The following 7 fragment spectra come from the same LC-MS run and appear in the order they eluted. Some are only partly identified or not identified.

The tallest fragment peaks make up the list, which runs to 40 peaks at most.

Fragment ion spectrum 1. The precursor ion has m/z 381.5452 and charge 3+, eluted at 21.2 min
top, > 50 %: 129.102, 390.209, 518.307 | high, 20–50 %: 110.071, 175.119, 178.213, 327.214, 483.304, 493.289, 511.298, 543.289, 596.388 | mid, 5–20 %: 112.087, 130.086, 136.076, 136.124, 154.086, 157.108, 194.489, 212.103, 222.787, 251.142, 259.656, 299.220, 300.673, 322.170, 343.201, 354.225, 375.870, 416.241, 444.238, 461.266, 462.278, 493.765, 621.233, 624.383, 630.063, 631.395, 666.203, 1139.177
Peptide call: not identified

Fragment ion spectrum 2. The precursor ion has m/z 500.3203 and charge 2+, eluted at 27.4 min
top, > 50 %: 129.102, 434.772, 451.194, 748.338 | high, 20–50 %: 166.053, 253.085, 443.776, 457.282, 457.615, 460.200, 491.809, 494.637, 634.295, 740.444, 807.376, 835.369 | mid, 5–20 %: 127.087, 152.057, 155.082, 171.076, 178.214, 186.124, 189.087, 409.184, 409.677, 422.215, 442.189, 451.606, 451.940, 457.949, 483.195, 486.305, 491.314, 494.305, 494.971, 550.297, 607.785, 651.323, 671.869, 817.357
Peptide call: unassigned

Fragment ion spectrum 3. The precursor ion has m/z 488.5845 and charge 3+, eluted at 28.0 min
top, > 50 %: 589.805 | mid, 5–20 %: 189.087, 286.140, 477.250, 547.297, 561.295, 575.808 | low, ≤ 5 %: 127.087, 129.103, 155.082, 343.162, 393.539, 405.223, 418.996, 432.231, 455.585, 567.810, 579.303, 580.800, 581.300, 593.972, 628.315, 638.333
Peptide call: unassigned

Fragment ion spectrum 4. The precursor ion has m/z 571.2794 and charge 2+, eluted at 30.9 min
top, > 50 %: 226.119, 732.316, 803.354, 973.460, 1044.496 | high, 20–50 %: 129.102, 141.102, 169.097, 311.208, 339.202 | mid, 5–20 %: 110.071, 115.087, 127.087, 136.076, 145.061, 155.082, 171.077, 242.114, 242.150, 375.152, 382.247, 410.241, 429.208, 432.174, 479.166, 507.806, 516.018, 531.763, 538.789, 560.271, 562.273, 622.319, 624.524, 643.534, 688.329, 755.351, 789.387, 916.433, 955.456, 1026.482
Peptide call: not identified

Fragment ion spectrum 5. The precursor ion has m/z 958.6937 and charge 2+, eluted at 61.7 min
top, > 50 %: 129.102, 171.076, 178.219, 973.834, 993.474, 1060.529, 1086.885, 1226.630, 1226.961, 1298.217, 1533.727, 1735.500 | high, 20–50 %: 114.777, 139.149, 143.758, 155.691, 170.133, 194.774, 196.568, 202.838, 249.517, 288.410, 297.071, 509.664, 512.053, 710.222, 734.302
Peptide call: no reliable match

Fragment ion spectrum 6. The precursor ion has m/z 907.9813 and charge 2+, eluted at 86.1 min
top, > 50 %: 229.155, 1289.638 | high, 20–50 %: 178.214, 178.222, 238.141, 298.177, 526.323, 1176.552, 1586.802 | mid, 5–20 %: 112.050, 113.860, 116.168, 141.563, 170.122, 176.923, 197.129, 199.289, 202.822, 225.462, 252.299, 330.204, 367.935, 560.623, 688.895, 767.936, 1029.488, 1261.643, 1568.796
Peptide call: unidentified

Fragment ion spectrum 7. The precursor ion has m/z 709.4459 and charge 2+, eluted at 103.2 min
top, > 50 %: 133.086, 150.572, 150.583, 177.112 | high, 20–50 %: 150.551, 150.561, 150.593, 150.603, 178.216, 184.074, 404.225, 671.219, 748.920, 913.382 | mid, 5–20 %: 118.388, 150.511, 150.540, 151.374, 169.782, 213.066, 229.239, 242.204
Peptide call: unknown

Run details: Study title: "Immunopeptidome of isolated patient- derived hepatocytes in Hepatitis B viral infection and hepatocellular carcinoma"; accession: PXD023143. In terms of species, the sample is from Homo sapiens. Experimental condition: extract: HLA-I bound peptides (immunoprecipitation). Keep in mind that nobody digested this sample with a protease before measuring it. Acquisition: HCD on Orbitrap Fusion Lumos.